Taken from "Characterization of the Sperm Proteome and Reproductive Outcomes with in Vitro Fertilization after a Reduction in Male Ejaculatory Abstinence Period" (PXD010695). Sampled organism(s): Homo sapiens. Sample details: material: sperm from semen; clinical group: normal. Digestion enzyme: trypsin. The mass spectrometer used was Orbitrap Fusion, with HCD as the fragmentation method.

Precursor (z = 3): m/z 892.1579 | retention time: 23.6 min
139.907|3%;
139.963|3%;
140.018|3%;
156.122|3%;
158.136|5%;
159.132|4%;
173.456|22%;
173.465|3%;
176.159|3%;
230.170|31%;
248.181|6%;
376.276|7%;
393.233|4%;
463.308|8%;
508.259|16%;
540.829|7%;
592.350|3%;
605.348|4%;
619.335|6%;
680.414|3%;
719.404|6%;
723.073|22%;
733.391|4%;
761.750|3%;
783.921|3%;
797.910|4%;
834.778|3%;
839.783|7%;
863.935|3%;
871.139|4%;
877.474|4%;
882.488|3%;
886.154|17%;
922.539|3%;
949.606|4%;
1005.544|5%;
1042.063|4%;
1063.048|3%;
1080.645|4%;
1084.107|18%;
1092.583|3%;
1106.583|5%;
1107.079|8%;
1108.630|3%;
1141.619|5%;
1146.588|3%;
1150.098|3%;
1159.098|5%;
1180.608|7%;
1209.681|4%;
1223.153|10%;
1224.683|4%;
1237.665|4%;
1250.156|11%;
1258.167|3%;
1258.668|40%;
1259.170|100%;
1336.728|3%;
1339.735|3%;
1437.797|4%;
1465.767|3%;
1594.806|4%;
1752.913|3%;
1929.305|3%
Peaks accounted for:
cleaved tag: 230.170
y12 3+: 723.073
y12 2+: 1084.107
p-H2O 3+: 886.154
b2: 508.259
y2: 463.308
b12 2+ M+1: 1107.079
y1: 376.276
y5 2+: 540.829
y8 2+: 719.404
b6 2+: 619.335
y13 2+: 1141.619
b12 2+: 1106.583
b6: 1237.665
b9: 1594.806
y8: 1437.797
y4: 949.606
b9 2+: 797.910
b11 2+: 1042.063
y6 2+: 605.348
b8 2+: 733.391
b1: 393.233
y6: 1209.681
y5: 1080.645
b8: 1465.767
b13 2+: 1150.098
y9 2+: 783.921
b4: 922.539
b7: 1336.728
b5: 1108.630
y10: 1752.913
y3: 592.350
Interpretation: [TMT6plex]-YDGK[TMT6plex]WEVEEMK[TMT6plex]ESK[TMT6plex] (very high, 99%)
Calculated monoisotopic mass: 2673.4495 Da
Precursor error: +0.9 ppm
Source protein: Calnexin (CANX, P27824)
Protein positions: 100-113
Species: Homo sapiens
Order taken from the database: G3-K4